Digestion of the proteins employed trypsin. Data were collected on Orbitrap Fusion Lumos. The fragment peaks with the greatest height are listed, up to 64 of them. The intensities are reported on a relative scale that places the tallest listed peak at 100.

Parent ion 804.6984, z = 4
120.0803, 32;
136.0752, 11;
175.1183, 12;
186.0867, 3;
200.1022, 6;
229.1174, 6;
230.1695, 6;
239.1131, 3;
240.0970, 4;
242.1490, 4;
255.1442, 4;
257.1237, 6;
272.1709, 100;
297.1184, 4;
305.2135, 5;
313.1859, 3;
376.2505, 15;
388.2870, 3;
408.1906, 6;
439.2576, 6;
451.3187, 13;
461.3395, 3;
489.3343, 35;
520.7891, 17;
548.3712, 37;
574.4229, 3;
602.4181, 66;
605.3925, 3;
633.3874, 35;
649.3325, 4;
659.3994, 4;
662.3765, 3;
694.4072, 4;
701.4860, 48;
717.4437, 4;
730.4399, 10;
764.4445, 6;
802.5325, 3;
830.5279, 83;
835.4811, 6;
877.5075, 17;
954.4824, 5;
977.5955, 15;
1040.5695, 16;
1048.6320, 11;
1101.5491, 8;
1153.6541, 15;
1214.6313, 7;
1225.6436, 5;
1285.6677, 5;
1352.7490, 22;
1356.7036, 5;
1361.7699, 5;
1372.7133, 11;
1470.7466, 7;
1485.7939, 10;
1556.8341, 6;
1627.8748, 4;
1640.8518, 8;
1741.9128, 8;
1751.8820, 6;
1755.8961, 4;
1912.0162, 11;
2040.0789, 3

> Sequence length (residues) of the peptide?
It has 23 residues.

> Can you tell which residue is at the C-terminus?
It is arginine (R).

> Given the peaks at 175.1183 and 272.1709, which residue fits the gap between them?
Gap of 97.0526 observed, consistent with residue mass 97.0528 for proline (P).

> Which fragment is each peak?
{"272.17": "y2", "830.53": "b5", "602.42": "b3", "701.49": "b4", "489.33": "b2", "120.08": "imm(F)", "376.25": "b1", "977.60": "b6", "175.12": "y1", "1048.63": "b7", "1372.71": "y8", "1912.02": "y14", "136.08": "imm(Y)", "1485.79": "y9", "1741.91": "y12", "1556.83": "y10", "200.10": "internal AQ", "257.12": "internal QQ", "229.12": "internal VE", "305.21": "whole tag", "1225.64": "y7", "1361.77": "b10", "1627.87": "y11", "255.14": "y2-NH3", "461.34": "a2", "186.09": "internal QG", "662.38": "internal NK[TMTpro]D", "802.53": "a5", "574.42": "a3", "2040.08": "y15"}

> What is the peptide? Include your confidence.
[TMTpro]-AIIVEFAQQGLNAALFYENK[TMTpro]DPR (99%)

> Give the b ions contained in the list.
b1, b2, b3, b4, b5, b6, b7 and b10.

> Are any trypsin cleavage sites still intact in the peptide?
Missed after K20; count 1.